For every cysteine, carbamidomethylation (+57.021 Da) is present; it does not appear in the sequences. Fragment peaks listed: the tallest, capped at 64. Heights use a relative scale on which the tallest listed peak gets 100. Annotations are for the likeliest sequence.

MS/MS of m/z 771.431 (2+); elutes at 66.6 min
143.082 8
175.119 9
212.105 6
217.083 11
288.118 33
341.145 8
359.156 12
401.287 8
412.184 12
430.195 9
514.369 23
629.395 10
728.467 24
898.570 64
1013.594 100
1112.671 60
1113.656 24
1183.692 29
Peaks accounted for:
m/z 1013.594: y9
m/z 898.570: y8
m/z 1112.671: y10
m/z 288.118: ASE internal
m/z 1183.692: y11
m/z 728.467: y6
m/z 514.369: y4
m/z 359.156: b4
m/z 412.184: b5-H2O
m/z 217.083: SE internal
m/z 629.395: y5
m/z 430.195: b5
m/z 175.119: y1
m/z 401.287: y3
m/z 143.082: b2
m/z 341.145: b4-H2O
m/z 212.105: b3-H2O
Ranking:
1. AASEAVDGLVDIIIR (confidence 99%)
Elemental formula: C67H116N18O23 | Calculated monoisotopic mass: 1540.8461 Da | Backbone bonds with an ion: 10 of 14 | Protein: DNA-binding protein HU-beta (RAM_08760, A0A9R0NTC0) | Organism: Amycolatopsis mediterranei | Measured neutral mass: 1540.847 Da | Stretches of unproven order: S3-E4, G8-L9

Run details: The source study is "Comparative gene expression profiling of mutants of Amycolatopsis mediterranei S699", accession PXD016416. The sample under study is from Amycolatopsis mediterranei S699. Conditions of this sample: material: cells. The protease here was trypsin. The mass spectrometer was Q Exactive.